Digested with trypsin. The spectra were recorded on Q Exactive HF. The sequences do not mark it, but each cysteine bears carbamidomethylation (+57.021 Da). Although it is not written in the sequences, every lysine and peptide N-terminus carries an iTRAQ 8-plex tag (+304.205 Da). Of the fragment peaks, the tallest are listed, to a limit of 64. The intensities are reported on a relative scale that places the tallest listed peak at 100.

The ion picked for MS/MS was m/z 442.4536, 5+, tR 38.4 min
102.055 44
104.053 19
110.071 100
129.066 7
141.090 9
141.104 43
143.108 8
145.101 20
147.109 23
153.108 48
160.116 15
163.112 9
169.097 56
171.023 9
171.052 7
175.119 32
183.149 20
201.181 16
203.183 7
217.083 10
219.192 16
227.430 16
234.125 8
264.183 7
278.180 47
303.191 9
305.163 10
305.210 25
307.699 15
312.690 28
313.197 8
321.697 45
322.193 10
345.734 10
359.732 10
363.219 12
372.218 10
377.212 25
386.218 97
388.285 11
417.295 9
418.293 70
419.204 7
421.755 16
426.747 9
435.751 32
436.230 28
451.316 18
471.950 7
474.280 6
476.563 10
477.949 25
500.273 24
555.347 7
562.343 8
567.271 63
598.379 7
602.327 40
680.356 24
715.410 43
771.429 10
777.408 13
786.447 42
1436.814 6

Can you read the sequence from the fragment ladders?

The precursor m/z of 442.4536 at charge 5+ translates to a neutral mass of 2207.232 Da.

y ions: C-terminus first, starting mass water plus a proton (19.018):
y1 175.119: +156.101 = R
y2 322.193: +147.074 = F
y3 436.230: +114.037 = N
y4 567.271: +131.041 = M
y5 680.356: +113.085 = L/I
y6 777.408: +97.052 = P
From the last y ion to the whole peptide (MH+): 1430.83 = a stretch of undetermined residues

b series, reading in from the N-terminus, initial value a proton (1.007):
b1 418.293: +417.286 = L/I with the terminal +304.21
b2 555.347: +137.054 = H
b4 771.429: +216.082 = tentatively D + T, or E + S, order unknown

Across the two ladders, b 771.429 to the complement of y 777.408: 660.41 = a stretch of undetermined residues

Result: LH[216.082 Da][660.41 Da]PLMNFR, incomplete where a mass is shown. L stands for leucine or isoleucine, which have the same mass.

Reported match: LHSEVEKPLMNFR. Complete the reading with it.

216.082: SE, 216.075 by calculation
660.41: VEK(itraq8), 660.411 by calculation
The whole peptide comes to 2207.235 Da, against 2207.232 measured.

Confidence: 99%
Labelled peaks: 175.119: y1; 322.193: y2; 436.230: y3; 567.271: y4; 680.356: y5; 777.408: y6; 418.293: b1; 555.347: b2; 278.180: b2²⁺; 321.697: b3²⁺; 771.429: b4; 386.218: b4²⁺; 435.751: b5²⁺; 500.273: b6²⁺; 477.949: b7³⁺; 305.163: y2-NH3; 419.204: y3-NH3; 312.690: b3-H2O²⁺; 377.212: b4-H2O²⁺; 426.747: b5-H2O²⁺; 217.083: SE internal; 102.055: imm. E; 104.053: imm. M; 110.071: imm. H; 305.210: whole tag